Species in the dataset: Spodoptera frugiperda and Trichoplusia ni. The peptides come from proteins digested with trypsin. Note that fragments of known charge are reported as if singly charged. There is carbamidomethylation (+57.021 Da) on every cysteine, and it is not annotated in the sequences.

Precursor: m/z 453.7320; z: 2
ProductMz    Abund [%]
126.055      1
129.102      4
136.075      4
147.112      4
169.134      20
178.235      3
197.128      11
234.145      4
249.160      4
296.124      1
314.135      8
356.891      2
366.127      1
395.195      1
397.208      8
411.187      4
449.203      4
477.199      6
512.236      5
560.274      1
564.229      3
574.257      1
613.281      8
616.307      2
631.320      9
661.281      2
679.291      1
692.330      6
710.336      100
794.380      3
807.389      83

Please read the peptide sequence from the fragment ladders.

The precursor is at m/z 453.7320, its charge is 2+, and its neutral mass is 905.449 Da.

y ions: C-terminus first, starting mass water plus a proton (19.018):
y1 147.112: +128.094 = K
y2 234.145: +87.033 = S
y3 397.208: +163.063 = Y
y4 512.236: +115.028 = D
y5 613.281: +101.045 = T
y6 710.336: +97.055 = P
y7 807.389: +97.053 = P
Beyond the last y ion, up to the whole peptide (MH+): 99.07 = V

It matches VPPTDYSK, which is 905.449 Da by calculation.

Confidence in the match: 99%
Annotated peaks:
y1-H2O 129.102
imm Y 136.075
y1 147.112
a2 169.134
b2 197.128
y2 234.145
int. PTD-H2O 296.124
int. PTD 314.135
int. DYS 366.127
y7-H2O^2 395.195
y3 397.208
int. PPTD 411.187
int. PTDY 477.199
y4 512.236
int. PTDYS 564.229
y5 613.281
int. PPTDYS 661.281
y6-H2O 692.330
y6 710.336
y7 807.389